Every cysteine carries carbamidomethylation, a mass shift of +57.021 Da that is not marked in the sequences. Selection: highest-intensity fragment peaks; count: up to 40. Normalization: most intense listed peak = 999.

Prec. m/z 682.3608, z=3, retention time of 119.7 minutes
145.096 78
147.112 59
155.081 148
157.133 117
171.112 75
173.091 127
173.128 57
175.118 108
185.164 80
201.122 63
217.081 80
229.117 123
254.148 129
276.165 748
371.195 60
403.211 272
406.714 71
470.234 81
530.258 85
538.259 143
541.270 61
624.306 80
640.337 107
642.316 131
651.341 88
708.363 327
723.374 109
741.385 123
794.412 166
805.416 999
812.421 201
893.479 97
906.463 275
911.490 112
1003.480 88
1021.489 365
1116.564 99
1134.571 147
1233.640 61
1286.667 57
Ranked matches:
1) ATVGGQQVAVIDTPGLFDTR, 99%
Modifications: none; Elemental formula: C89H145N25O30; Precursor error: +0.8 ppm; Share of listed intensity explained: 90%; Bond coverage: 13 of 19; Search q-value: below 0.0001; Order not fixed by the main ion series: A1-T2, V3-Q7, F17-D18
Fragment ions:
145.096 78 a2
147.112 59 ?
155.081 148 b2-H2O
157.133 117 ?
171.112 75 VA internal
173.091 127 b2
173.128 57 TV-CO internal
175.118 108 y1
185.164 80 ?
201.122 63 TV internal
217.081 80 DT internal
229.117 123 ID internal
254.148 129 b3-H2O
276.165 748 y2
371.195 60 ?
403.211 272 y7²⁺
406.714 71 ?
470.234 81 ?
530.258 85 PGLFD internal
538.259 143 y4
541.270 61 ?
624.306 80 b7-H2O
640.337 107 ?
642.316 131 b7
651.341 88 y5
708.363 327 y6
723.374 109 b8-H2O
741.385 123 b8
794.412 166 b9-H2O
805.416 999 y7
812.421 201 b9
893.479 97 b10-H2O
906.463 275 y8
911.490 112 b10
1003.480 88 y9-H2O
1021.489 365 y9
1116.564 99 y10-H2O
1134.571 147 y10
1233.640 61 y11
1286.667 57 y12-H2O

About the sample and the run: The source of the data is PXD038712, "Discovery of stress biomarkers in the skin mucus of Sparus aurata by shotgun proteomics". The sample originates from Sparus aurata. Recorded for this sample: material: skin mucus; treatment: hypoxia. Proteolytic enzyme: trypsin. The experiment used Q Exactive as its mass spectrometer.